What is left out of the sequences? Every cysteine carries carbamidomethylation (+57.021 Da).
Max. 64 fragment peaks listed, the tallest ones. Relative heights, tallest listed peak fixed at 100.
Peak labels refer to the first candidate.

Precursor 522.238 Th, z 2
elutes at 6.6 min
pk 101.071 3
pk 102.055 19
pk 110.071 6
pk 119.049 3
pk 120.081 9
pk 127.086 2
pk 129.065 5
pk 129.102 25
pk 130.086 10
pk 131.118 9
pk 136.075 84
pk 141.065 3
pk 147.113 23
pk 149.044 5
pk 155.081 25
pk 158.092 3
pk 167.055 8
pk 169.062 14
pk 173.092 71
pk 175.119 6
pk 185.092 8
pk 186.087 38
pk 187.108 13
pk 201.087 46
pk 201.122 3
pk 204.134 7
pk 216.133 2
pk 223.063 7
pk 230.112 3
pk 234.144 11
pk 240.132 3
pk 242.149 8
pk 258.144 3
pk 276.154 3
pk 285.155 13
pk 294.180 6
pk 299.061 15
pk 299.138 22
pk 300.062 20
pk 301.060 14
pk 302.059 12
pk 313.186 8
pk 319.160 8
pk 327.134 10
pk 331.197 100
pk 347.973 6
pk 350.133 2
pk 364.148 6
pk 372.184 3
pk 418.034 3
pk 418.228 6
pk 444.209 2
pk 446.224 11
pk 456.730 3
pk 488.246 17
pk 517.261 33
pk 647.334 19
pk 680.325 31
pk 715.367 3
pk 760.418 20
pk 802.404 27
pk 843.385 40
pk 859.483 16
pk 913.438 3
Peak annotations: 147.113 is y1+ | 234.144 is y2+ | 331.197 is y3+ | 446.224 is y4+ | 517.261 is y5+ | 680.325 is y6+ | 843.385 is y7+ | 201.087 is b2+ | 364.148 is b3+ | 129.102 is y1-H2O+ | 130.086 is y1-NH3+ | 216.133 is y2-H2O+ | 313.186 is y3-H2O+ | 173.092 is a2+ | 185.092 is internal PS | 299.138 is internal YY-CO | 327.134 is internal YY | 350.133 is internal YAD | 102.055 is imm. E | 136.075 is imm. Y
Rank 1: AEYYADPSK
Probability correct: 99%
Competing matches: nothing close
Modifications: none | Molecular formula: C47H66N10O17 | Calculated mass: 1042.4607 Da | Explained intensity: 58% | Bonds covered: 7 of 8 | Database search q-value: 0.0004 | Taxon: Dictyostelium discoideum | Measured neutral mass: 1042.461 Da | Order taken from the database: A1-E2

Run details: Organisms in this study: Dictyostelium discoideum and Salmonella enterica subsp. enterica serovar Typhimurium str. 14028S. Experimental condition: fraction: gel slice 3. The digesting enzyme was trypsin. Which instrument and fragmentation? Q Exactive and HCD.